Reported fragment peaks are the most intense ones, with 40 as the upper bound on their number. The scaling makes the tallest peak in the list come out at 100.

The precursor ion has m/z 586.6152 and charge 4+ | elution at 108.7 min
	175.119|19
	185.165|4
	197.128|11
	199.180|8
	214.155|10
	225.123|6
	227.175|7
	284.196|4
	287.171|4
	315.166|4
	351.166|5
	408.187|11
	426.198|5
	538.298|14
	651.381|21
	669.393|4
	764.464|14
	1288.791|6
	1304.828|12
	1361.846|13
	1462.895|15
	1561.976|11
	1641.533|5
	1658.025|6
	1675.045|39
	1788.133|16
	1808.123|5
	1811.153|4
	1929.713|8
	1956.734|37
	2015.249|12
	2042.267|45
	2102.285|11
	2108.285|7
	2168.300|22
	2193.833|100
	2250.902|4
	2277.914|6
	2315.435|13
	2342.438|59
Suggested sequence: QLGSGLLLVTGPLALNRVPLRR - 0.90
Molecular formula: C105H187N33O27
Monoisotopic mass: 2342.4274 Da
Intensity explained: 37%
Cleavages seen: 8 of 21
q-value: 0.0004
Neutral mass: 2342.432 Da
Order taken from the database: Q1-L2, G3-L6, P12-R21
Ions assigned: {"y1": 175.119, "y11": 1304.828, "y12": 1361.846, "y13": 1462.895, "y14": 1561.976, "y15": 1675.045, "y16": 1788.133, "y20": 2102.285, "b7": 669.393, "y15-NH3": 1658.025, "b2-NH3": 225.123, "b5-NH3": 426.198, "b6-H2O": 538.298, "b7-H2O": 651.381, "b8-H2O": 764.464, "a2": 214.155, "internal-GLL": 284.196, "internal-LGSG": 315.166}

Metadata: Organism: Rattus norvegicus. Proteolytic enzyme: trypsin. The instrument in this experiment was Q Exactive.